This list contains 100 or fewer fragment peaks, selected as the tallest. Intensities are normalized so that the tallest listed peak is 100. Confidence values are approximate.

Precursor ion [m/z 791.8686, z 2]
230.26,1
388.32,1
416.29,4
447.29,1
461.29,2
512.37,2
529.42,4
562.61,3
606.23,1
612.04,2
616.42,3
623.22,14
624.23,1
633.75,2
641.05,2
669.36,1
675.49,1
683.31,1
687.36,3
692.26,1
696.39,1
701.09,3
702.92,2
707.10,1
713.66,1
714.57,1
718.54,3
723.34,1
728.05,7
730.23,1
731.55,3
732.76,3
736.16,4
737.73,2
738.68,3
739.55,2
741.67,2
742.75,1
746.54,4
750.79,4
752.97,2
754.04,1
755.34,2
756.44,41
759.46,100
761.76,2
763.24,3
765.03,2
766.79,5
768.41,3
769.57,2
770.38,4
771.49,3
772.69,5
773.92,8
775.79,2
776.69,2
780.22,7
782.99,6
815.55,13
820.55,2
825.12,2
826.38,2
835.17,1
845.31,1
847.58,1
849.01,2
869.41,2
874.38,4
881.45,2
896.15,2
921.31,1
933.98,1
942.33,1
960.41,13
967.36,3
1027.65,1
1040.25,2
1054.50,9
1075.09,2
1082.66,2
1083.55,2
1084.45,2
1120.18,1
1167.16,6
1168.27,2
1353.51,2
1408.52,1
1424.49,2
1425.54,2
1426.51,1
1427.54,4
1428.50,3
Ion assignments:
- 416.29: b1
- 529.42: b2
- 616.42: b3
- 623.22: y4
- 624.23: y4 iso1
- 687.36: b4
- 782.99: prec-H2O^2+
- 960.41: b7
- 967.36: y8
- 1054.50: y9
Suggested sequence: (+229.16)-WLSAASDC(+57.02)C(+57.02)QR
Confidence: almost certain
Chemical formula: C62[13C]4H104N19[15N]O21S2
Theoretical neutral mass: 1581.7231 Da
Bond coverage: 5 of 10
Protein's organism: Homo sapiens
Order not fixed by the main ion series: A5-D7, C8-R11

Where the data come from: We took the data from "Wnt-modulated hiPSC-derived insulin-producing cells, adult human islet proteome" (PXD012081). The sample material stems from Homo sapiens. Recorded for this sample: run type: fraction series; material: hiPSC-derived pancreatic endocrine cells and adult pancreatic islets (mixed in TMT pool); extract: basic pH reversed-phase peptide fraction. Enzyme: trypsin. Fragment spectra were generated by CID and measured on Orbitrap Fusion. Low-resolution MS/MS; allow 0.5 m/z on fragment masses.